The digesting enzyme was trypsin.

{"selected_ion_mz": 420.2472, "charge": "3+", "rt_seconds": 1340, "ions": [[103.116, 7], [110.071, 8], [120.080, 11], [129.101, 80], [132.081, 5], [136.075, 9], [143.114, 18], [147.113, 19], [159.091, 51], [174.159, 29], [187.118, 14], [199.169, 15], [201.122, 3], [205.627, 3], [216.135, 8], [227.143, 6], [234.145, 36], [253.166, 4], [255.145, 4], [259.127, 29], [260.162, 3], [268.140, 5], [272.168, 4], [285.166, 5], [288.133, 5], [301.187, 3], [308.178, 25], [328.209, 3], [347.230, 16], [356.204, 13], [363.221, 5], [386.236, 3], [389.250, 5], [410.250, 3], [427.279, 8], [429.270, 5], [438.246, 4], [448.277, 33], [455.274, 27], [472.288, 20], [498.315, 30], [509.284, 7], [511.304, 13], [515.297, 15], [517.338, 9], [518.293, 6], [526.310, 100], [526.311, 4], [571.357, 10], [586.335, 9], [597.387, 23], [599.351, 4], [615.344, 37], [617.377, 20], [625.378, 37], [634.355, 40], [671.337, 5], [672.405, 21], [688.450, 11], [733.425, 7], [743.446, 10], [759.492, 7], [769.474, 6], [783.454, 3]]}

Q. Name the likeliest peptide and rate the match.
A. QRAVAVWTLSK
Match probability: 0.99
Not ruled out: n/a

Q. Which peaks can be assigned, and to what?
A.
y1	147.113
y2	234.145
y3	347.230
y4	448.277
y5	634.355
y6	733.425
b2	285.166
b3	356.204
b4	455.274
b5	526.310
b6	625.378
y1-H2O	129.101
y2-H2O	216.135
b2-NH3	268.140
b4-NH3	438.246
b5-NH3	509.284
b5-NH3 2+	255.145
a3	328.209
a4	427.279
a5	498.315
a6	597.387
int LS	201.122
int WT	288.133
W immonium	159.091

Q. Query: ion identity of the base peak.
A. The ion b5 gives the peak at m/z 526.310; it corresponds to the first 5 residues (QRAVA), charge 1+.

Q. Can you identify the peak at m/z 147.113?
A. The peak at m/z 147.113 comes from y1, that is, the last residue (K), charge 1+.

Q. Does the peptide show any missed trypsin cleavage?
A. Missed cleavage count: 1; located after R2.